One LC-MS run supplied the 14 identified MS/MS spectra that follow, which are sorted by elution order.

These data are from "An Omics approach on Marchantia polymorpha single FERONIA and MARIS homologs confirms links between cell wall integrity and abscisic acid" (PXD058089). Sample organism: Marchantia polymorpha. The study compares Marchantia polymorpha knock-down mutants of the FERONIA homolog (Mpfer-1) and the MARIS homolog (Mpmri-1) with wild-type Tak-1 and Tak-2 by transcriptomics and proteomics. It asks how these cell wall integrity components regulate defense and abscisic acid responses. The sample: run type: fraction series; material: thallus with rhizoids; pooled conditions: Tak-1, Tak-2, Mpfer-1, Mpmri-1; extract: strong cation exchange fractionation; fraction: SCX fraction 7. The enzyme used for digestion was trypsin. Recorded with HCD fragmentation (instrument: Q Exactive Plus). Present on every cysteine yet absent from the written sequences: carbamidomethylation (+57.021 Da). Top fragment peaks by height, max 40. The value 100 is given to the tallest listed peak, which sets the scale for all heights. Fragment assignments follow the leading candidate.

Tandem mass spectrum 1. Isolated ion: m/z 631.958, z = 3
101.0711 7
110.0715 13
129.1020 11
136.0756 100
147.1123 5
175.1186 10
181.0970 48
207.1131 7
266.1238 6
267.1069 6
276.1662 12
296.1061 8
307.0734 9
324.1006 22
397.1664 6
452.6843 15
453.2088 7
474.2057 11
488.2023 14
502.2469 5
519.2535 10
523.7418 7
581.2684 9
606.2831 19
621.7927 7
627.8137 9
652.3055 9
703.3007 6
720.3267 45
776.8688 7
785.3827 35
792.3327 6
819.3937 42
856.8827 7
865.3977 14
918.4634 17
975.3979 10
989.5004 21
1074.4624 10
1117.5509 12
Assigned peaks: 175.1186 -> y1, 276.1662 -> y2, 519.2535 -> y4, 606.2831 -> y5, 720.3267 -> y6, 819.3937 -> y7, 918.4634 -> y8, 989.5004 -> y9, 1117.5509 -> y10, 627.8137 -> y11++, 785.3827 -> y14++, 865.3977 -> y15++, 324.1006 -> b2, 452.6843 -> b7++, 975.3979 -> b8, 488.2023 -> b8++, 1074.4624 -> b9, 703.3007 -> y6-NH3, 776.8688 -> y14-NH3++, 856.8827 -> y15-NH3++, 296.1061 -> a2, 266.1238 -> int. HQ, 267.1069 -> int. EH, 453.2088 -> int. SVEH, 101.0711 -> imm. Q, 110.0715 -> imm. H, 136.0756 -> imm. Y
Candidate: YCSVEHQAVVNSNETR selected as M+1
Confidence: almost certain, 99%
Other possibilities: none in contention

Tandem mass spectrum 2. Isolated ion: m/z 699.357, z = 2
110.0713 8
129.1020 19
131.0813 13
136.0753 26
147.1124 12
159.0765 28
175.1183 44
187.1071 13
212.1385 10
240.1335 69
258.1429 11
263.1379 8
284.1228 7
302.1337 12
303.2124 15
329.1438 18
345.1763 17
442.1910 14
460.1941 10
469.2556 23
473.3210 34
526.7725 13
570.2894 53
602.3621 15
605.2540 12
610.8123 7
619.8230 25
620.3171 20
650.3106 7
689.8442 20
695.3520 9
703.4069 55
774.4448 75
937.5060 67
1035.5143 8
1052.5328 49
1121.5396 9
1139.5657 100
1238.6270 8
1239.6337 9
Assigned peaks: 175.1183 -> y1, 303.2124 -> y2, 473.3210 -> y4, 602.3621 -> y5, 703.4069 -> y6, 774.4448 -> y7, 937.5060 -> y8, 469.2556 -> y8++, 1052.5328 -> y9, 526.7725 -> y9++, 1139.5657 -> y10, 570.2894 -> y10++, 1238.6270 -> y11, 619.8230 -> y11++, 159.0765 -> b2, 258.1429 -> b3, 345.1763 -> b4, 1035.5143 -> y9-NH3, 1121.5396 -> y10-H2O, 610.8123 -> y11-H2O++, 240.1335 -> b3-H2O, 442.1910 -> b5-H2O, 605.2540 -> b6-H2O, 131.0813 -> a2, 689.8442 -> parent-H2O++, 187.1071 -> int. VS, 284.1228 -> int. VSD-H2O, 302.1337 -> int. VSD, 136.0753 -> imm. Y, 1239.6337 -> y11 M+1
Candidate: GTVSDYATEGLKR selected as M+1
Confidence: almost certain, 99%
Other possibilities: none in contention

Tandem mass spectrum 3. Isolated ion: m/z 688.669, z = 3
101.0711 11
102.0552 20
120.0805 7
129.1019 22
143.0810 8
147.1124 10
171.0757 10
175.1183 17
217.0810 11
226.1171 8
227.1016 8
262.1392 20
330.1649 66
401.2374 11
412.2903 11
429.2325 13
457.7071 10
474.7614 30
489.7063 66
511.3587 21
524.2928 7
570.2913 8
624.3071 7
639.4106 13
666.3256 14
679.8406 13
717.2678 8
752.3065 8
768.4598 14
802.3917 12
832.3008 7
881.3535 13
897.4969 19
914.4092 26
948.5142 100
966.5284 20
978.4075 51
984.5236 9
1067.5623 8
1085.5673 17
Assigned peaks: 147.1124 -> y1, 262.1392 -> y2, 752.3065 -> y6, 881.3535 -> y7, 978.4075 -> y8, 489.7063 -> y8++, 412.2903 -> b4, 511.3587 -> b5, 639.4106 -> b6, 768.4598 -> b7, 897.4969 -> b8, 984.5236 -> b9, 129.1019 -> y1-H2O, 914.4092 -> y8-CH4SO, 457.7071 -> y8-CH4SO++, 966.5284 -> b9-H2O, 1067.5623 -> b10-H2O, 101.0711 -> imm. Q, 102.0552 -> imm. E
Candidate: KGLLVQEESTPEEM[+15.9949]VDDK selected as M+1
Confidence: almost certain, 99%
Other possibilities: none in contention

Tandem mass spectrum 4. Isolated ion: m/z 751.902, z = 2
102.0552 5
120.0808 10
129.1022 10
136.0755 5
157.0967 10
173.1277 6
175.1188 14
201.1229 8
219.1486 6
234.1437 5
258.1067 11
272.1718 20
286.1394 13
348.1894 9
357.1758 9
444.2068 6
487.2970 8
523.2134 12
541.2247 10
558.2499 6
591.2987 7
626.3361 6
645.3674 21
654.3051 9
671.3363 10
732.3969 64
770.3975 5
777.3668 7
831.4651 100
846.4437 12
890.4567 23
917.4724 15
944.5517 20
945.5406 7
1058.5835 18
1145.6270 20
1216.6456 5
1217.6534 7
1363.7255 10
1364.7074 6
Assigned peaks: 175.1188 -> y1, 487.2970 -> y5, 645.3674 -> y7, 732.3969 -> y8, 831.4651 -> y9, 944.5517 -> y10, 1058.5835 -> y11, 1145.6270 -> y12, 1216.6456 -> y13, 157.0967 -> b2, 286.1394 -> b3, 357.1758 -> b4, 444.2068 -> b5, 558.2499 -> b6, 671.3363 -> b7, 770.3975 -> b8, 541.2247 -> b6-NH3, 654.3051 -> b7-NH3, 129.1022 -> a2, 258.1067 -> int. GEA, 102.0552 -> imm. E, 1217.6534 -> y13 M+1
Candidate: VGEASNIVSGTGGVVR selected as M+1
Confidence: almost certain, 99%
Other possibilities: none in contention

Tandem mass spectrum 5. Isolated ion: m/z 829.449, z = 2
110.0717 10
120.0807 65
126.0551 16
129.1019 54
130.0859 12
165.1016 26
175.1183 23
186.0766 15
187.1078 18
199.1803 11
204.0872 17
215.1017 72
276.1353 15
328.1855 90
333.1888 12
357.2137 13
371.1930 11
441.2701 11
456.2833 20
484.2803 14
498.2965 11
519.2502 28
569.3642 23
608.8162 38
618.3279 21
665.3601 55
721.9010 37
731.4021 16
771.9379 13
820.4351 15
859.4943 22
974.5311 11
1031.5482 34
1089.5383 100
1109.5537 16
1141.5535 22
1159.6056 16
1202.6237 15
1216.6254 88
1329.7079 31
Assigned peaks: 175.1183 -> y1, 333.1888 -> y3, 519.2502 -> y5, 618.3279 -> y6, 731.4021 -> y7, 859.4943 -> y8, 974.5311 -> y9, 1031.5482 -> y10, 1159.6056 -> y11, 1216.6254 -> y12, 608.8162 -> y12++, 1329.7079 -> y13, 665.3601 -> y13++, 721.9010 -> y14++, 215.1017 -> b2, 328.1855 -> b3, 441.2701 -> b4, 498.2965 -> b5, 187.1078 -> a2, 820.4351 -> parent-NH3++, 357.2137 -> int. DKL, 456.2833 -> int. DKLV
Candidate: DVIIGQGDKLVGEASR selected as M+1
Confidence: almost certain, 99%
Other possibilities: none in contention

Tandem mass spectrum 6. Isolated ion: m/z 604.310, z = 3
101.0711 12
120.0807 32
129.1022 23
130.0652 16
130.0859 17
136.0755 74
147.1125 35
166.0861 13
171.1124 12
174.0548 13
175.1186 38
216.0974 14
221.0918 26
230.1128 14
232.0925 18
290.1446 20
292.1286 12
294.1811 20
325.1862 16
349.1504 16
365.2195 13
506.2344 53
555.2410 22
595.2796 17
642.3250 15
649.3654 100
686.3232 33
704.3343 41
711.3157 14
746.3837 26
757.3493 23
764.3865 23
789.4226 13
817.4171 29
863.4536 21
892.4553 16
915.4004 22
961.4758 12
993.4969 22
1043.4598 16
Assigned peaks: 175.1186 -> y1, 649.3654 -> y5, 325.1862 -> y5++, 764.3865 -> y6, 892.4553 -> y7, 993.4969 -> y8, 506.2344 -> b4, 704.3343 -> b6, 817.4171 -> b7, 746.3837 -> y6-H2O, 686.3232 -> b6-H2O, 789.4226 -> a7, 230.1128 -> int. TQ, 101.0711 -> imm. Q, 120.0807 -> imm. F, 136.0755 -> imm. Y
Candidate: RSFDPTITQDPTIYR selected as M+1
Confidence: almost certain, 99%
Other possibilities: none in contention

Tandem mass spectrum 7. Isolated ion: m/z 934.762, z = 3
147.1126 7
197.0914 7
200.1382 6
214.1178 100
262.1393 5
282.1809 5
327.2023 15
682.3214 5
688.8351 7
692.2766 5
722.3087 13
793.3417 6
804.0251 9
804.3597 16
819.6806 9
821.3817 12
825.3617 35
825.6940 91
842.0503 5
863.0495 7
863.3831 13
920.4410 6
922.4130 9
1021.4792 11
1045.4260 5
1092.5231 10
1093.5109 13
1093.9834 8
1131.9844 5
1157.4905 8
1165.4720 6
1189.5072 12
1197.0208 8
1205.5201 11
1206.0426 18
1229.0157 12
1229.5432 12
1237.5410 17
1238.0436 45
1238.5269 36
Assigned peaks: 147.1126 -> y1, 262.1393 -> y2, 722.3087 -> y7, 821.3817 -> y8, 920.4410 -> y9, 1021.4792 -> y10, 1092.5231 -> y11, 688.8351 -> y13++, 922.4130 -> y18++, 1237.5410 -> y24++, 825.3617 -> y24+++, 863.0495 -> y25+++, 214.1178 -> b2, 327.2023 -> b3, 804.3597 -> y8-NH3, 1093.9834 -> y21-H2O++, 1229.0157 -> y24-NH3++, 197.0914 -> b2-NH3, 825.6940 -> y24+++ M+1, 863.3831 -> y25+++ M+1, 1238.0436 -> y24++ M+1
Candidate: VNLPN[+0.9840]GDM[+15.9949]VGHTGDFHATVVGCATADK selected as M+2
Confidence: highly likely, 90%
Other possibilities: none in contention

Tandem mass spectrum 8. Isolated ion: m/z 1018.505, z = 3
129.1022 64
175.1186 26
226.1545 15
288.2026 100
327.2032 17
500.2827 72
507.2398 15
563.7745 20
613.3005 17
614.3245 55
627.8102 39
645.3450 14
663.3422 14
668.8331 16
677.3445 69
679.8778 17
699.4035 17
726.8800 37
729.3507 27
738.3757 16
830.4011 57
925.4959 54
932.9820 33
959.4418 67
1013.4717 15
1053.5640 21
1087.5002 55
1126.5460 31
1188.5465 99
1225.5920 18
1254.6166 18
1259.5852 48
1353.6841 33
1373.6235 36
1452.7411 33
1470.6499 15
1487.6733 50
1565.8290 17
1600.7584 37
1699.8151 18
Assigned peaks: 175.1186 -> y1, 288.2026 -> y2, 500.2827 -> y4, 614.3245 -> y5, 729.3507 -> y6, 830.4011 -> y7, 959.4418 -> y8, 1087.5002 -> y9, 1188.5465 -> y10, 1259.5852 -> y11, 1373.6235 -> y12, 1487.6733 -> y13, 1600.7584 -> y14, 1699.8151 -> y15, 226.1545 -> b2, 327.2032 -> b3, 738.3757 -> b7, 1013.4717 -> b9, 507.2398 -> b9++, 1126.5460 -> b10, 1254.6166 -> b11, 627.8102 -> b11++, 1353.6841 -> b12, 677.3445 -> b12++, 1452.7411 -> b13, 726.8800 -> b13++, 1565.8290 -> b14, 932.9820 -> b17++, 1470.6499 -> y13-NH3, 668.8331 -> b12-NH3++
Candidate: KPTEGPQQM[+15.9949]IQVVLNNATQETDNPDLR selected as M+1
Confidence: almost certain, 99%
Other possibilities: none in contention

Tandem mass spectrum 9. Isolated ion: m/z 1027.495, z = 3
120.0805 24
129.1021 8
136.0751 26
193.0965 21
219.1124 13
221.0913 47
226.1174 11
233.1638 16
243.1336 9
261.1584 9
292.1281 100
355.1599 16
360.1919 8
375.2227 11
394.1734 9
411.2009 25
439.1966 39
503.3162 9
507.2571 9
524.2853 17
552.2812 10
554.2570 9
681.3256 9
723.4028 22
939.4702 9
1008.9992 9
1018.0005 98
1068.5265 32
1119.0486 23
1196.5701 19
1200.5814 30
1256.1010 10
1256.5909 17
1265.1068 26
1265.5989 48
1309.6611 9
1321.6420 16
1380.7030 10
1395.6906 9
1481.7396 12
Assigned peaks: 375.2227 -> y3, 503.3162 -> y4, 723.4028 -> y6, 939.4702 -> y8, 1196.5701 -> y10, 1309.6611 -> y11, 1380.7030 -> y12, 1481.7396 -> y13, 1018.0005 -> y18++, 1068.5265 -> y19++, 1119.0486 -> y20++, 1200.5814 -> y21++, 1265.1068 -> y22++, 1321.6420 -> y23++, 221.0913 -> b2, 292.1281 -> b3, 439.1966 -> b4, 552.2812 -> b5, 681.3256 -> b6, 129.1021 -> y1-H2O, 411.2009 -> y7-NH3++, 1008.9992 -> y18-H2O++, 1256.1010 -> y22-H2O++, 1256.5909 -> y22-NH3++, 193.0965 -> a2, 524.2853 -> a5, 219.1124 -> int. AF, 226.1174 -> int. PQ, 233.1638 -> int. FI-CO, 243.1336 -> int. IE, 261.1584 -> int. FI, 355.1599 -> int. PQE, 554.2570 -> int. PQEAQ, 120.0805 -> imm. F, 136.0751 -> imm. Y, 1265.5989 -> y22++ M+1
Candidate: GYAFIEYTTPQEAQTAIEQTN[+0.9840]GYKLDK
Confidence: highly likely, 95%
Other possibilities: none in contention

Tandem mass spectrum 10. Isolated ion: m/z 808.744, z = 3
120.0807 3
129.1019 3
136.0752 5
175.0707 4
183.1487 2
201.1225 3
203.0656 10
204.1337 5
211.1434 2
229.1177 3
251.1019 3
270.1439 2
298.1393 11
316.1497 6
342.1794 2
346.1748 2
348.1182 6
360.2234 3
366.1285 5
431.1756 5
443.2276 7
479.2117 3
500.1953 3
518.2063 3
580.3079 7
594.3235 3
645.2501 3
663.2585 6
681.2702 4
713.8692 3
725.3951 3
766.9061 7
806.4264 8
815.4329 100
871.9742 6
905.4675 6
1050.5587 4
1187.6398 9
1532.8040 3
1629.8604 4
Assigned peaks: 204.1337 -> y2, 360.2234 -> y4, 580.3079 -> y6, 905.4675 -> y9, 1187.6398 -> y12, 594.3235 -> y12++, 1532.8040 -> y15, 766.9061 -> y15++, 1629.8604 -> y16, 815.4329 -> y16++, 871.9742 -> y17++, 203.0656 -> b2, 316.1497 -> b3, 431.1756 -> b4, 518.2063 -> b5, 681.2702 -> b6, 129.1019 -> y1-H2O, 806.4264 -> y16-H2O++, 298.1393 -> b3-H2O, 500.1953 -> b5-H2O, 663.2585 -> b6-H2O, 175.0707 -> a2, 183.1487 -> int. IP-CO, 201.1225 -> int. SL, 211.1434 -> int. IP, 229.1177 -> int. LD, 251.1019 -> int. SY, 342.1794 -> int. PPF, 346.1748 -> int. PFT, 348.1182 -> int. DSY-H2O, 366.1285 -> int. DSY, 443.2276 -> int. PPFT, 479.2117 -> int. LDSY, 120.0807 -> imm. F, 136.0752 -> imm. Y
Candidate: DSLDSYIPPFTPGKPLDGYGVGK selected as M+1
Confidence: almost certain, 99%
Other possibilities: none in contention

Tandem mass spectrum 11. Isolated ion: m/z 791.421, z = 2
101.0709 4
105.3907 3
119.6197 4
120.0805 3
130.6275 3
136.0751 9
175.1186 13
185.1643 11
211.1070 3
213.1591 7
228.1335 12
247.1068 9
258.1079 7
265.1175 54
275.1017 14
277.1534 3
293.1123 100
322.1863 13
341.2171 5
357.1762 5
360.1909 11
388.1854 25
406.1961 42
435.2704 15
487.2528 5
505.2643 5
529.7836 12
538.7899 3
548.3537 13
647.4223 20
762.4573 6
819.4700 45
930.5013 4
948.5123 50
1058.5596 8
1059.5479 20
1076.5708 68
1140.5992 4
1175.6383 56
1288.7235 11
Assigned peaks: 175.1186 -> y1, 322.1863 -> y2, 435.2704 -> y3, 548.3537 -> y4, 647.4223 -> y5, 819.4700 -> y7, 948.5123 -> y8, 1076.5708 -> y9, 538.7899 -> y9++, 1175.6383 -> y10, 1288.7235 -> y11, 293.1123 -> b2, 406.1961 -> b3, 505.2643 -> b4, 930.5013 -> y8-H2O, 1058.5596 -> y9-H2O, 1059.5479 -> y9-NH3, 529.7836 -> y9-H2O++, 275.1017 -> b2-H2O, 388.1854 -> b3-H2O, 487.2528 -> b4-H2O, 265.1175 -> a2, 185.1643 -> int. IV-CO, 213.1591 -> int. IV, 228.1335 -> int. VQ, 258.1079 -> int. QE, 277.1534 -> int. YI, 341.2171 -> int. IVQ, 357.1762 -> int. VQE, 101.0709 -> imm. Q, 120.0805 -> imm. F, 136.0751 -> imm. Y
Candidate: EYIVQEGDVLLFR selected as M+1
Confidence: almost certain, 99%
Other possibilities: none in contention

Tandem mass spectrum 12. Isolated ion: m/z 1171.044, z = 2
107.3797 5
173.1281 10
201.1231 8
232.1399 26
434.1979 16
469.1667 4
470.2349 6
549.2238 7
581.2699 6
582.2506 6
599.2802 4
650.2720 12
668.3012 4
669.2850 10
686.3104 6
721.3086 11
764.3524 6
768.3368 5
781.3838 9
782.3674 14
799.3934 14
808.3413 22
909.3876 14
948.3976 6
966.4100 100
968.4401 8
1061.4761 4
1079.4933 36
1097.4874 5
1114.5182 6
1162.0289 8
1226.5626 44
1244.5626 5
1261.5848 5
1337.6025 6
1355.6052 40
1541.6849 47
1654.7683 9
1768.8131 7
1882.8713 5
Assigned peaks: 232.1399 -> y2, 434.1979 -> y4, 549.2238 -> y5, 650.2720 -> y6, 721.3086 -> y7, 808.3413 -> y8, 909.3876 -> y9, 966.4100 -> y10, 1079.4933 -> y11, 1226.5626 -> y12, 1355.6052 -> y13, 1541.6849 -> y14, 1654.7683 -> y15, 1768.8131 -> y16, 201.1231 -> b2, 686.3104 -> b7, 799.3934 -> b8, 1114.5182 -> b10, 1261.5848 -> b11, 948.3976 -> y10-H2O, 1061.4761 -> y11-H2O, 1337.6025 -> y13-H2O, 668.3012 -> b7-H2O, 669.2850 -> b7-NH3, 781.3838 -> b8-H2O, 782.3674 -> b8-NH3, 968.4401 -> b9-NH3, 1097.4874 -> b10-NH3, 1244.5626 -> b11-NH3, 173.1281 -> a2, 1162.0289 -> parent-NH3++
Candidate: SIEGANNLWEFIGTSATDSDGR selected as M+1
Confidence: almost certain, 99%
Other possibilities: none in contention

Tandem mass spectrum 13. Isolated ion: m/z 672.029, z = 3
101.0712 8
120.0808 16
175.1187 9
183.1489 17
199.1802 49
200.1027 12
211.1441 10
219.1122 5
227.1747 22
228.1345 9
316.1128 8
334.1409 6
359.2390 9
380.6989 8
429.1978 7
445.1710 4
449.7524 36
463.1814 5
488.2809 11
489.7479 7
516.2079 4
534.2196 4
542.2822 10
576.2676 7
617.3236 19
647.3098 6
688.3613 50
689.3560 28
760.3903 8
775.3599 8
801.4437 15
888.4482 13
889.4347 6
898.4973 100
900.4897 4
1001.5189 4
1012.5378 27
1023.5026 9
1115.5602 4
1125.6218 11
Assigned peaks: 175.1187 -> y1, 359.2390 -> y3, 488.2809 -> y4, 617.3236 -> y5, 688.3613 -> y6, 801.4437 -> y7, 898.4973 -> y8, 449.7524 -> y8++, 1012.5378 -> y9, 1125.6218 -> y10, 227.1747 -> b2, 542.2822 -> b5, 760.3903 -> b7, 888.4482 -> b8, 1001.5189 -> b9, 1115.5602 -> b10, 199.1802 -> a2, 183.1489 -> int. PL-CO, 200.1027 -> int. AQ, 211.1441 -> int. PL, 219.1122 -> int. AF, 228.1345 -> int. LN, 316.1128 -> int. EDA, 334.1409 -> int. DAF, 429.1978 -> int. IEDA, 463.1814 -> int. EDAF, 101.0712 -> imm. Q, 120.0808 -> imm. F
Candidate: IIEDAFAQLNPLAEEALR selected as M+1
Confidence: almost certain, 99%
Other possibilities: none in contention

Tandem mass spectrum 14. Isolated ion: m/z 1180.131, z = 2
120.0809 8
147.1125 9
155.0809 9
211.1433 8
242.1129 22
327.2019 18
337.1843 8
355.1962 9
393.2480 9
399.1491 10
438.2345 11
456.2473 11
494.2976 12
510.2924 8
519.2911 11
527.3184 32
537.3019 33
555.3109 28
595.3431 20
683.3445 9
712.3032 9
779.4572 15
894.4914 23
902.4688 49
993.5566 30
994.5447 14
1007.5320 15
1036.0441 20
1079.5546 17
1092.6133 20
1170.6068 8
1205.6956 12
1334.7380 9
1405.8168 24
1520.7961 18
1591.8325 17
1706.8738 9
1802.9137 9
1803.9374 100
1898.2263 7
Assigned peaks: 147.1125 -> y1, 393.2480 -> y3, 494.2976 -> y4, 595.3431 -> y5, 779.4572 -> y7, 894.4914 -> y8, 993.5566 -> y9, 1092.6133 -> y10, 1205.6956 -> y11, 1334.7380 -> y12, 1405.8168 -> y13, 1520.7961 -> y14, 1591.8325 -> y15, 1706.8738 -> y16, 1803.9374 -> y17, 902.4688 -> y17++, 1007.5320 -> y19++, 1036.0441 -> y20++, 1079.5546 -> y21++, 555.3109 -> b6, 537.3019 -> b6-H2O, 527.3184 -> a6, 1170.6068 -> parent-H2O++, 155.0809 -> int. GP, 211.1433 -> int. PL, 242.1129 -> int. SGP, 355.1962 -> int. SGPL, 399.1491 -> int. PDAD, 120.0809 -> imm. F
Candidate: VTSGPLPDADAQ[+0.9840]LVVDALTTFVK selected as M+1
Confidence: highly likely, 90%
Other possibilities: none in contention